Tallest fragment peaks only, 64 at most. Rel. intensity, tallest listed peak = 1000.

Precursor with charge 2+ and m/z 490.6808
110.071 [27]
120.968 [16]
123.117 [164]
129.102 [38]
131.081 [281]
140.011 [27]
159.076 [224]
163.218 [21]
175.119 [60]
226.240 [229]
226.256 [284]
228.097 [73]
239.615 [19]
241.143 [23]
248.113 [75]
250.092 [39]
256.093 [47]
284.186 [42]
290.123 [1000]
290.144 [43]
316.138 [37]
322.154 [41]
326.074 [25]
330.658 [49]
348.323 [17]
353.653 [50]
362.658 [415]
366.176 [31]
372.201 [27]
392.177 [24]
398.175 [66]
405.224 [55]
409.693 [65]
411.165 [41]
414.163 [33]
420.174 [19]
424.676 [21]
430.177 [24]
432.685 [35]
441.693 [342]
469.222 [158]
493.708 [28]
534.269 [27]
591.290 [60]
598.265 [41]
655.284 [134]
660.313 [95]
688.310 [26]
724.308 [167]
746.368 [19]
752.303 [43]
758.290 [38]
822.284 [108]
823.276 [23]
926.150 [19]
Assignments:
- y1, 175.119
- y2, 322.154
- y3, 469.222
- y4, 598.265
- y5, 655.284
- y6, 822.284
- b2, 159.076
- b3, 326.074
- y3-CH4SO, 405.224
- y4-CH4SO, 534.269
- y5-CH4SO, 591.290
- y6-H3PO4, 724.308
- y6-CH4SO, 758.290
- y6-H3PO4²⁺, 362.658
- y7-H3PO4²⁺, 398.175
- b3-H3PO4, 228.097
- b5-H3PO4, 414.163
- a2, 131.081
- p-H3PO4²⁺, 441.693
Best candidate: SAS(ph)GEFM(ox)R
Assignment confidence: very strong
Chemical formula: C36H58N11O17PS
Precursor mass error: -0.0 ppm
Intensity explained: 46%
Bonds covered: 6 of 7

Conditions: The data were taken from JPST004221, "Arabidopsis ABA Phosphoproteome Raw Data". The specimen is from Arabidopsis thaliana. Conditions of this sample: strain: Col-0; genotype: wild type; material: root; treatment: abscisic acid (ABA); dose: 50 µM; time: 0 min; extract: phosphopeptide enrichment (HAMMOC). The protease used was trypsin. Fragmentation was carried out by HCD, with Q Exactive as the instrument.